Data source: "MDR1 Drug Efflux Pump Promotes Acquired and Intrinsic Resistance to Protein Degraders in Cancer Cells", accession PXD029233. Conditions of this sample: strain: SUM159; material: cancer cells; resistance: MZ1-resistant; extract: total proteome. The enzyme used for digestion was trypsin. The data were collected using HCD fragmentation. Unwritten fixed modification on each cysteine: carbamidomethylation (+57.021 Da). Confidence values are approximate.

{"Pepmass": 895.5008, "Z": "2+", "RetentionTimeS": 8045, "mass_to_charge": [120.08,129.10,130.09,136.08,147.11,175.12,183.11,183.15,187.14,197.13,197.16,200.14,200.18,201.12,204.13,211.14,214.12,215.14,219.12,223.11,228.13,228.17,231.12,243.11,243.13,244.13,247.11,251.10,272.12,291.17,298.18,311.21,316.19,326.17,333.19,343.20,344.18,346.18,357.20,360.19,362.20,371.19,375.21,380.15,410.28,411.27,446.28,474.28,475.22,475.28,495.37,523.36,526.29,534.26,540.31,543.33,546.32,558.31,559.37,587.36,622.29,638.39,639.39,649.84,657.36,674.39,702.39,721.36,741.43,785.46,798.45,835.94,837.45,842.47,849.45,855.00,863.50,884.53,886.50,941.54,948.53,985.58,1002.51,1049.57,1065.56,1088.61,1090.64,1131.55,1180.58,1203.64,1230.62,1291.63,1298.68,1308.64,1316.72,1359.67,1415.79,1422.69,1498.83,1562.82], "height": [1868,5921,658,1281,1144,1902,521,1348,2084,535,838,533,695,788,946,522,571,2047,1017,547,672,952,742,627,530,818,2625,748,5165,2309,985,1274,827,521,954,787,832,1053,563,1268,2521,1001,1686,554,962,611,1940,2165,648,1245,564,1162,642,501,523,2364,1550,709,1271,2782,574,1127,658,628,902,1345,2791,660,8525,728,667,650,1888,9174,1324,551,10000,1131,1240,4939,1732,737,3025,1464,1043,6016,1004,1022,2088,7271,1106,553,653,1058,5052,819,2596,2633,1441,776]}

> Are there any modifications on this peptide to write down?
Yes, record oxidation on M3.

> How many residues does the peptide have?
Residue count: 16.

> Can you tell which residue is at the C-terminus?
Arginine (R)

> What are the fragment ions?
863.50: p-CH4SO++ | 842.47: y8 | 741.43: y7 | 1203.64: y11 | 1088.61: y10 | 1316.72: y12 | 941.54: y9 | 702.39: b6 | 587.36: b5 | 247.11: internal-VM(+15.99) | 1415.79: y13 | 543.33: y5 | 474.28: b4 | 446.28: a4 | 175.12: y1 | 120.08: Imm-F | 948.53: b8 | 375.21: b3 | 1049.57: b9 | 1498.83: y14-CH4SO | 674.39: a6 | 849.45: b7 | 311.21: b3-CH4SO | 360.19: internal-M(+15.99)VL | 886.50: p-H2O++ | 523.36: b5-CH4SO | 884.53: b8-CH4SO | 638.39: b6-CH4SO | 346.18: internal-VM(+15.99)V | 219.12: internal-VM(+15.99)-CO | 298.18: internal-VTP | 410.28: b4-CH4SO | 333.19: y3 | 228.17: b2 | 201.12: internal-VT | 1562.82: y14 | 785.46: b7-CH4SO | 200.18: a2 | 475.22: internal-M(+15.99)VLD | 526.29: y5-NH3 | 357.20: b3-H2O | 211.14: b2-NH3 | 183.11: internal-VT-H2O

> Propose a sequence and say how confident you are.
KVM(+15.99)VLDFVTPTPLGTR
Chance of being right: 99%

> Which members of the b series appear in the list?
b2, b3, b4, b5, b6, b7, b8 and b9.

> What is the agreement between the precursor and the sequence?
Compared with the calculated m/z (895.4977), the error amounts to +3.5 ppm.

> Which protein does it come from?
Thioredoxin reductase 1, cytoplasmic (TXNRD1, Q16881), residues 187 to 202.

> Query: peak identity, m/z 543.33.
m/z 543.33 is y5: the last 5 residues (PLGTR), charge 1+.